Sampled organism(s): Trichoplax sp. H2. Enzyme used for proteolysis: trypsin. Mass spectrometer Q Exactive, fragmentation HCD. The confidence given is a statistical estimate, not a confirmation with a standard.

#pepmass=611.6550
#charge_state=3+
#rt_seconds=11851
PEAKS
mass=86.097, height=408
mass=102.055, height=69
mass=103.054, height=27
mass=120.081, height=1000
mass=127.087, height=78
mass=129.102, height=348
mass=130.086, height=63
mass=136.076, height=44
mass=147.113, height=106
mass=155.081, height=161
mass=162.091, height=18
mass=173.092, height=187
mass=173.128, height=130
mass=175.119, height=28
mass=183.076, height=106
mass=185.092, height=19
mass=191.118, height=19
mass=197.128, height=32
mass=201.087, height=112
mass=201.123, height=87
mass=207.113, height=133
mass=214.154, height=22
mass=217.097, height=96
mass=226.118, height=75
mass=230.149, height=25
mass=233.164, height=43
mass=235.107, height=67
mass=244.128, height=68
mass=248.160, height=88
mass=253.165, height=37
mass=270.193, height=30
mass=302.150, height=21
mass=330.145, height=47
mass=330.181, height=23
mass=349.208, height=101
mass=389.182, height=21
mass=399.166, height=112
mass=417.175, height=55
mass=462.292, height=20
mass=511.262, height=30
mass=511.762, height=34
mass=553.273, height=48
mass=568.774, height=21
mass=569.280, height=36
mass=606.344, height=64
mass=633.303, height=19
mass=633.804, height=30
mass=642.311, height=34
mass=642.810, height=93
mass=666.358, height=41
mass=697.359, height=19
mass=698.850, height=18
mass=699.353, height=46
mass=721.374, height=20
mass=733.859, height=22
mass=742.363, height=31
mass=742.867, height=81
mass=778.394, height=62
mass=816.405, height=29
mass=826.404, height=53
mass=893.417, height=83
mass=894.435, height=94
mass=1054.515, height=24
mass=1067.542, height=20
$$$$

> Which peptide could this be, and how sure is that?
LRPSDQEIDILNYTR
Estimated probability: 99%

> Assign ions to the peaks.
Imm-L/I = 86.097 | Imm-E = 102.055 | b2-NH3(2+) = 127.087 | Imm-Y = 136.076 | y1 = 175.119 | b2-NH3 = 253.165 | b2 = 270.193 | y4 = 553.273 | y5 = 666.358 | b6 = 697.359 | y12(2+) = 733.859 | b7 = 826.404 | b9 = 1054.515
Probably co-isolated: EAFSLFDKDGDGSITTK, 3+, precursor 610.96. Ions: y1 = 147.113 | b2 = 201.087 | y2 = 248.160 | y3 = 349.208 | y4 = 462.292 | y6 = 606.344 | y7 = 721.374 | y8 = 778.394 | y9 = 893.417